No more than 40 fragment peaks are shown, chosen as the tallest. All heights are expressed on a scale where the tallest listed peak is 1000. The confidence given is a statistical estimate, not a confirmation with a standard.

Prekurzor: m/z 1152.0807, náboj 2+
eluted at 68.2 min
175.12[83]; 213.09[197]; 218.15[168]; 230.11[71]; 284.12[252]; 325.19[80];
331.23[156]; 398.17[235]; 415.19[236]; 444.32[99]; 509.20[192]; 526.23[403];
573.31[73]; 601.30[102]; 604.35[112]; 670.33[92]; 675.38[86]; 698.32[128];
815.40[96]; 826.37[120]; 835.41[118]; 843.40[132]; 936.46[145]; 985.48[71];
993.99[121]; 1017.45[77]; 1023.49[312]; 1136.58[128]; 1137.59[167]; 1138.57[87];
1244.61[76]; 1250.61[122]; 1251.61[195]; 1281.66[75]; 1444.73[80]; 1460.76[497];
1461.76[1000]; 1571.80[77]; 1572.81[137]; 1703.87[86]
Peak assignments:
y2: 218.15
y3: 331.23
y4: 444.32
y5: 604.35
y6: 675.38
y7: 835.41
y8: 936.46
y9: 1023.49
y10: 1136.58
y11: 1250.61
y13: 1460.76
b6: 601.30
b8: 843.40
y14-NH3: 1571.80
b7-NH3: 698.32
b8-NH3: 826.37
a8: 815.40
int. PDA: 284.12
int. PLN: 325.19
int. PDAN: 398.17
int. PDANQ: 526.23
y10 M+1: 1137.59
y14-NH3 M+1: 1572.81
Possible identities:
1) FGLPDANQPLNLSTC(+57.02)AC(+57.02)ILAK: firm
Molecular formula: C100H163N27O31S2
Theoretical neutral mass: 2302.1450 Da
Mass error: +0.8 ppm
Explained intensity: 58%
Backbone bonds with an ion: 12 of 20
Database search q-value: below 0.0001
Source protein: cytochrome-b5 reductase (PTTT1_LOCUS42549, A0A8J9TCR6)
Observed mass: 2302.147 Da
Residues whose order the peaks leave open: F1-A6, N7-Q8, P9-L10, A20-K21

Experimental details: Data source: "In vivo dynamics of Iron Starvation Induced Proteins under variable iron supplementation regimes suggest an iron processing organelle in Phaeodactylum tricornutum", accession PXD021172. Sample organism: Phaeodactylum tricornutum. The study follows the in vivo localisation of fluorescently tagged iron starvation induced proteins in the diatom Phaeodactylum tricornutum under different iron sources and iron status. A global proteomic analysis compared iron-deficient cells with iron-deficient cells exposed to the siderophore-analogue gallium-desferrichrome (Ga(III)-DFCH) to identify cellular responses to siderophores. Recorded for this sample: material: cells. The proteins were cleaved with trypsin. The instrument was Q Exactive Plus.